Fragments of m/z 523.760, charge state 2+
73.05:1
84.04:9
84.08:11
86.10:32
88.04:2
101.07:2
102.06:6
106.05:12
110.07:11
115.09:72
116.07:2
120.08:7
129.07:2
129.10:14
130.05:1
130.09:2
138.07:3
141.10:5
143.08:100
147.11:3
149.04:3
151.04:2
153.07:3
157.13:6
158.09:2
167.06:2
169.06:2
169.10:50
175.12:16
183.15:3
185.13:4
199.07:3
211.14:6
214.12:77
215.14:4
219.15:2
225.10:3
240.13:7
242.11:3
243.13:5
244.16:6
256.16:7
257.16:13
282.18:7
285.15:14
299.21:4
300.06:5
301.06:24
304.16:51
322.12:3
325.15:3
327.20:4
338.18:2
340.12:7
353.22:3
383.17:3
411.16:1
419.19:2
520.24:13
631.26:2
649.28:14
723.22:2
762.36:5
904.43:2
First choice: AAAALETDER
Est. probability: 0.99
Formula: C42H71N13O18
Theoretical neutral mass: 1045.5040 Da
Explained intensity: 66%
Source protein: DNA-directed DNA polymerase (BG04_1729, A0A0B6AF94)
Taxon: Priestia megaterium
Order not fixed by the main ion series: none
Peaks accounted for: 84.04 [imm(E-H2O)], 86.10 [imm(L/I)], 88.04 [imm(D)], 102.06 [imm(E)], 115.09 [a2], 143.08 [b2], 157.13 [int(AL-CO)], 158.09 [y1-NH3], 175.12 [y1], 185.13 [int(AL)], 214.12 [b3], 215.14 [int(LE-CO)], 243.13 [int(LE)], 256.16 [int(AAL)], 257.16 [a4], 285.15 [b4], 304.16 [y2], 327.20 [int(AAAL)], 419.19 [y3], 520.24 [y4], 631.26 [y5-H2O], 649.28 [y5], 762.36 [y6], 904.43 [y8]

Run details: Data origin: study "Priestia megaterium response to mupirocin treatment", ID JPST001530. In terms of species, the sample is from Priestia megaterium NBRC 15308 = ATCC 14581. Experimental condition: strain: NBRC 15308 (ATCC 14581). The proteins were cleaved with trypsin. The data come from Q Exactive.